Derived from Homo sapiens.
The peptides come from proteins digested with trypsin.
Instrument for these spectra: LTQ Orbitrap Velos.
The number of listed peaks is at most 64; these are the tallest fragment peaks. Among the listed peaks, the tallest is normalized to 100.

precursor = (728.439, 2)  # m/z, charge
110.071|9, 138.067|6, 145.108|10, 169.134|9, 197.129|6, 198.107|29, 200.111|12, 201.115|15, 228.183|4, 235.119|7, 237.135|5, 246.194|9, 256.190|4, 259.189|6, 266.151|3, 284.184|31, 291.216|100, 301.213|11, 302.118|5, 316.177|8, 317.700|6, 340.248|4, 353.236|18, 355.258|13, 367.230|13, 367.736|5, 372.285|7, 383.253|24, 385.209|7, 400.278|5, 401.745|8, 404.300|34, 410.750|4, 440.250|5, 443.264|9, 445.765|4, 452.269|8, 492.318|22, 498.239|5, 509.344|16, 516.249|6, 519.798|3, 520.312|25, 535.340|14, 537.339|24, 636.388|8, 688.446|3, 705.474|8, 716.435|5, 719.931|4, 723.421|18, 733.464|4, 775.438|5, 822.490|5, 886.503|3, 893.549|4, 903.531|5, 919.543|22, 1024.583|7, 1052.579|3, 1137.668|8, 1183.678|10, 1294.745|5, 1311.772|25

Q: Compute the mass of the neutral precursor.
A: (m/z − 1.00728) × 2 = 1454.863 Da.

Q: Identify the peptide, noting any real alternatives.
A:
1. [iTRAQ4plex]-RVHPVSTMIK[iTRAQ4plex] (confidence 0.99)

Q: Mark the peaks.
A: {"110.071": "immonium H", "145.108": "tag ion", "169.134": "internal PV-CO", "197.129": "internal PV", "235.119": "internal HP", "237.135": "internal VH", "291.216": "y1", "301.213": "b1", "367.230": "b5^2", "367.736": "b5^2 13C", "372.285": "a2", "383.253": "b2-NH3", "385.209": "internal PVST", "400.278": "b2", "401.745": "b6-H2O^2", "404.300": "y2", "410.750": "b6^2", "452.269": "b7-H2O^2", "509.344": "a3", "516.249": "internal PVSTM", "519.798": "y8-H2O^2", "520.312": "b3-NH3", "535.340": "y3", "537.339": "b3", "636.388": "y4", "705.474": "a5", "716.435": "b5-NH3", "719.931": "precursor-NH3^2", "723.421": "y5", "733.464": "b5", "822.490": "y6", "903.531": "b7-H2O", "919.543": "y7", "1024.583": "a8", "1052.579": "b8", "1137.668": "y9-H2O"}

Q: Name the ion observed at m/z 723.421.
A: m/z 723.421 corresponds to y5, i.e. the last 5 residues (STMIK), charge 1+.

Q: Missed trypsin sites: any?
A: It contains 1, located after R1.

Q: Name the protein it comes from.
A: L-lactate dehydrogenase A chain (LDHA, P00338), residues 269 to 278.

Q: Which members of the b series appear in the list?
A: b1, b2, b3, b5, b6 and b8.